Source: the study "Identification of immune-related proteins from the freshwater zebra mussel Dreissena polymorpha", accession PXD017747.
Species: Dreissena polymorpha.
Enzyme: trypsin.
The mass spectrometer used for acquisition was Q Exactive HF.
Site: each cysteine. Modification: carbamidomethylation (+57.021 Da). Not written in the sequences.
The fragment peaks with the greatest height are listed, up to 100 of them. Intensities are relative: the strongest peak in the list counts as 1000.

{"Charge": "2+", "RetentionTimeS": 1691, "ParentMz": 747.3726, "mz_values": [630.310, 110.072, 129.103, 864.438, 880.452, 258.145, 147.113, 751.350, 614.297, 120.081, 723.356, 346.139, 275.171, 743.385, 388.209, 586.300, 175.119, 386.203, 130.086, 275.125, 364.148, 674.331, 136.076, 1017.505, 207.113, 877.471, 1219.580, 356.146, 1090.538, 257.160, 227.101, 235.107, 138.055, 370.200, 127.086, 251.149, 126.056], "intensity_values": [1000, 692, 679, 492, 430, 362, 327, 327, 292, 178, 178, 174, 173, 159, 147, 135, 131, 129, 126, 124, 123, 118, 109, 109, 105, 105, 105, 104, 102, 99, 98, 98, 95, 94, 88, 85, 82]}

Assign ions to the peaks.
110.072 is immonium H | 120.081 is immonium F | 129.103 is y1-H2O+ | 130.086 is y1-NH3+ | 147.113 is y1+ | 207.113 is a2+ | 227.101 is int PE | 235.107 is b2+ | 251.149 is int LH | 257.160 is y2-H2O+ | 258.145 is y2-NH3+ | 275.125 is int HH | 275.171 is y2+ | 346.139 is b3-H2O+ | 356.146 is int PEE | 364.148 is b3+ | 386.203 is y3-H2O+ | 388.209 is int LHH | 586.300 is a5+ | 614.297 is b5+ | 630.310 is y5+ | 674.331 is b11++ | 723.356 is a6+ | 743.385 is y6+ | 751.350 is b6+ | 864.438 is b7+ | 880.452 is y7+ | 1017.505 is y8+ | 1090.538 is b9+ | 1219.580 is b10+

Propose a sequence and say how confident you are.
FSELHHLPEEQK
Probability: 99%
Could also be: -

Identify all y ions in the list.
y1, y2, y5, y6, y7 and y8.

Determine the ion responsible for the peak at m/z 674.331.
The ion b11++ accounts for m/z 674.331: the first 11 residues (FSELHHLPEEQ), charge 2+.

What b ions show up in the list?
b2, b3, b5, b6, b7, b9, b10 and b11.